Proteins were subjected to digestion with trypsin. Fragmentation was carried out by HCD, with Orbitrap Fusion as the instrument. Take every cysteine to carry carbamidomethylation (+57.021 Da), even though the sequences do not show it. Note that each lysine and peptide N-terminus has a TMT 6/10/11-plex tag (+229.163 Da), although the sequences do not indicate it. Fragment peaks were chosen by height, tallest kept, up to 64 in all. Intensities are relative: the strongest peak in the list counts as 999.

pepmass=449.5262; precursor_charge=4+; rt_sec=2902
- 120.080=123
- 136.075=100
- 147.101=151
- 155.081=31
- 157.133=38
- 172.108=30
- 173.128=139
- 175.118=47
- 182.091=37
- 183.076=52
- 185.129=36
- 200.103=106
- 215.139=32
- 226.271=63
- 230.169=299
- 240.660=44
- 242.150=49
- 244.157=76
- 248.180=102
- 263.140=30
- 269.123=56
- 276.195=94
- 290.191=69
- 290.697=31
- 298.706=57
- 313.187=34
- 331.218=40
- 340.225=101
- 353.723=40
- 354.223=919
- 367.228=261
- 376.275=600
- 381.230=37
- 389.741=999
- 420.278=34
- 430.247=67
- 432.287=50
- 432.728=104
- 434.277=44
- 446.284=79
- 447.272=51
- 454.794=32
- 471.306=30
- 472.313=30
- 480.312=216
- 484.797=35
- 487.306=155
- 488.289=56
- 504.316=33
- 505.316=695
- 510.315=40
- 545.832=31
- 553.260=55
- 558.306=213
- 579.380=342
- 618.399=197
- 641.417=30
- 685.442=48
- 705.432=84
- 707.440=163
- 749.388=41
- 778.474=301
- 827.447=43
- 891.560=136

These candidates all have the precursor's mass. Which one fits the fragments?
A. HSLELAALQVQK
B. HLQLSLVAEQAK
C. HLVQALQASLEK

The answer is C. Tally of matched b and y ions: 2 for A, 4 for B and 17 for C.

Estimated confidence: 99%
Peak identities: 376.275 y1, 505.316 y2, 618.399 y3, 705.432 y4, 367.228 b1, 480.312 b2, 240.660 b2^2, 579.380 b3, 290.191 b3^2, 707.440 b4, 354.223 b4^2, 778.474 b5, 389.741 b5^2, 891.560 b6, 446.284 b6^2, 510.315 b7^2, 545.832 b8^2, 487.306 y2-18, 488.289 y2-17, 244.157 y2-18^2, 381.230 b5-17^2, 157.133 int AL-28, 172.108 int QA-28, 185.129 int AL, 200.103 int QA, 242.150 int LQ, 313.187 int QAL, 230.169 tag ion